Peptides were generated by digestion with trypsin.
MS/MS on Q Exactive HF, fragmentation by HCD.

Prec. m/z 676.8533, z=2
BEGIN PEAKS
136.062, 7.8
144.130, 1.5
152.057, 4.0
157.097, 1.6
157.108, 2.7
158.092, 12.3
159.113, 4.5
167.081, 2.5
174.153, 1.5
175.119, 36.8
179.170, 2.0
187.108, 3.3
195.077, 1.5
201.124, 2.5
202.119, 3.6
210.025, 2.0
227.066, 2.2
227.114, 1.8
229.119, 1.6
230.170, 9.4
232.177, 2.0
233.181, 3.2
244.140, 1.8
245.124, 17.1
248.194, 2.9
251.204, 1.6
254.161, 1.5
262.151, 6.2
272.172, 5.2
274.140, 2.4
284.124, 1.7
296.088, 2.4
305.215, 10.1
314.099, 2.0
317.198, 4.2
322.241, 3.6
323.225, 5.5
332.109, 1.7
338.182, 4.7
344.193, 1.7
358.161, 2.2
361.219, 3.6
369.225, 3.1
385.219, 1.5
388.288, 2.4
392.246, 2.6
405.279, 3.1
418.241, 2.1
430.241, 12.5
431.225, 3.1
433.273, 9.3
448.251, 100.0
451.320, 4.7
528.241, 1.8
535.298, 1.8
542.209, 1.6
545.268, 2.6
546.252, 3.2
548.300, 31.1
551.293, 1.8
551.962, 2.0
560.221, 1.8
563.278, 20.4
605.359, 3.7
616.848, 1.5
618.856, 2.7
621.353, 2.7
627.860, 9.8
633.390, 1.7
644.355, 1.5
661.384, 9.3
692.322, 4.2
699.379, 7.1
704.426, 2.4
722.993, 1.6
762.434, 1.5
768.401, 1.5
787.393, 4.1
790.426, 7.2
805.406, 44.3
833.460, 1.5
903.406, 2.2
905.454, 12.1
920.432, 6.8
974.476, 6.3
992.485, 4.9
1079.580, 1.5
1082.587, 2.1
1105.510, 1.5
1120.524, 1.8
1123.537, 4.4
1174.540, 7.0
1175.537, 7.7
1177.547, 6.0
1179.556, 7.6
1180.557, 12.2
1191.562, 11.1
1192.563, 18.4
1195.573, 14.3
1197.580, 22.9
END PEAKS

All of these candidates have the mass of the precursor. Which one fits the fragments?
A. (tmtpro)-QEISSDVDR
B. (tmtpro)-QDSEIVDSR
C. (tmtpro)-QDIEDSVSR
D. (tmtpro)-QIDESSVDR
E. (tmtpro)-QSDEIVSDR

C, namely (tmtpro)-QDIEDSVSR. Series b and y, matched ions: 4 for A, 6 for B, 14 for C, 7 for D and 3 for E.

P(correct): 0.99
Fragment annotation:
- 175.12: y1
- 262.15: y2
- 361.22: y3
- 448.25: y4
- 563.28: y5
- 692.32: y6
- 805.41: y7
- 920.43: y8
- 433.27: b1
- 548.30: b2
- 661.38: b3
- 790.43: b4
- 905.45: b5
- 992.49: b6
- 157.11: y1-H2O
- 158.09: y1-NH3
- 244.14: y2-H2O
- 245.12: y2-NH3
- 344.19: y3-NH3
- 430.24: y4-H2O
- 431.23: y4-NH3
- 545.27: y5-H2O
- 546.25: y5-NH3
- 787.39: y7-H2O
- 903.41: y8-NH3
- 644.36: b3-NH3
- 974.48: b6-H2O
- 405.28: a1
- 633.39: a3
- 762.43: a4
- 159.11: int(SV-CO)
- 187.11: int(SV)
- 201.12: int(DI-CO)
- 229.12: int(DI)
- 274.14: int(SVS)
- 314.10: int(EDS-H2O)
- 332.11: int(EDS)
- 358.16: int(DIE)
- 305.22: tag ion